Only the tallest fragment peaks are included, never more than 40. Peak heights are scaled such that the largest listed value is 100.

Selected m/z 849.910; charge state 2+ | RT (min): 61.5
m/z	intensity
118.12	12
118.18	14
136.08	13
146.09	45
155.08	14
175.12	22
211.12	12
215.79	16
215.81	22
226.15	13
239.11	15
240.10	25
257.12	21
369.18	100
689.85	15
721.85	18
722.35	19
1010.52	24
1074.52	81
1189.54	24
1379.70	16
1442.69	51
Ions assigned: y1 at 175.12 | y10 at 1074.52 | y11 at 1189.54 | y14 at 1442.69 | y14^2 at 721.85 | b2 at 257.12 | b7 at 722.35 | y10-64 at 1010.52 | y14-64^2 at 689.85 | b2-18 at 239.11 | b2-17 at 240.10 | internal PG at 155.08 | internal PGVD at 369.18
Proposed peptide: QQPGVDPEAVM(+15.99)EGVAR
Assignment confidence: 0.90
Modifications: oxidation on M11
Molecular formula: C70H115N21O26S
Share of listed intensity explained: 73%
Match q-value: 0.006
Neutral mass: 1697.805 Da

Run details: The peptides result from digestion with trypsin. The spectra were recorded on Q Exactive HF.